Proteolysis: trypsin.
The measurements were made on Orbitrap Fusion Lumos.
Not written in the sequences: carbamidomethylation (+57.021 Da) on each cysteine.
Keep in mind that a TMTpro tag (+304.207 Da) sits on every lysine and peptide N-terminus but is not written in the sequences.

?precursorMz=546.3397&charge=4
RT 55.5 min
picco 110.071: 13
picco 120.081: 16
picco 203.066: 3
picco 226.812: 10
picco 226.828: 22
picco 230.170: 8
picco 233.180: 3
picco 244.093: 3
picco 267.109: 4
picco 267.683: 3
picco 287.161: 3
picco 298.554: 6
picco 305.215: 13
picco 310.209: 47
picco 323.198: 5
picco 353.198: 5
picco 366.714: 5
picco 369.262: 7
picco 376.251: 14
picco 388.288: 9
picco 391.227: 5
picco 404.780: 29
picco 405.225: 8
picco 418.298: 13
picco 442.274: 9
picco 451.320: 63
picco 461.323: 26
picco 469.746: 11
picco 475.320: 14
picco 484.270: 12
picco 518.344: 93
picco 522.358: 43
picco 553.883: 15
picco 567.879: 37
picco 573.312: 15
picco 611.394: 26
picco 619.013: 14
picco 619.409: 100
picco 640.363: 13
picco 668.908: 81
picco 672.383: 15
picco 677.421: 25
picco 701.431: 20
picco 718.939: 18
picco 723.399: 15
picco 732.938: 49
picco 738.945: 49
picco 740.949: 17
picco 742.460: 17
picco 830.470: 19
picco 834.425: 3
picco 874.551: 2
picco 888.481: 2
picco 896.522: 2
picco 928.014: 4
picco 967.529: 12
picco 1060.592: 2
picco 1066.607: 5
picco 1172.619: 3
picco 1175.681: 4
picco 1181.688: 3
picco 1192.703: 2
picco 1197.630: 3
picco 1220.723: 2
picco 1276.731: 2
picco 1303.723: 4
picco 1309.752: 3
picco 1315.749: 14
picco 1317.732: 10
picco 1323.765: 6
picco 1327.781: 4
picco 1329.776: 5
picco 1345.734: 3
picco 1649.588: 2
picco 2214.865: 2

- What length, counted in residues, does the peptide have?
  Its length is 12 residues.

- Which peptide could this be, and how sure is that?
  1. KAINVSDQVPAK, 99%

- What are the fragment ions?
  [(619.41, "y3"), (518.34, "b4(2+)"), (668.91, "b7(2+)"), (451.32, "y1"), (732.94, "b8(2+)"), (310.21, "y3(2+)"), (522.36, "y2"), (567.88, "b5(2+)"), (404.78, "b2(2+)"), (611.39, "b6(2+)"), (461.32, "b3(2+)"), (305.22, "tag ion"), (369.26, "b1(2+)"), (203.07, "int(SD)"), (244.09, "int(DQ)")]
Likely co-fragmented peptide: HMVHELVSNLR, 3+, precursor 546.97. Ions: b2 573.31, b3 672.38, y6 701.43, y7 830.47, y8 967.53, y9 1066.61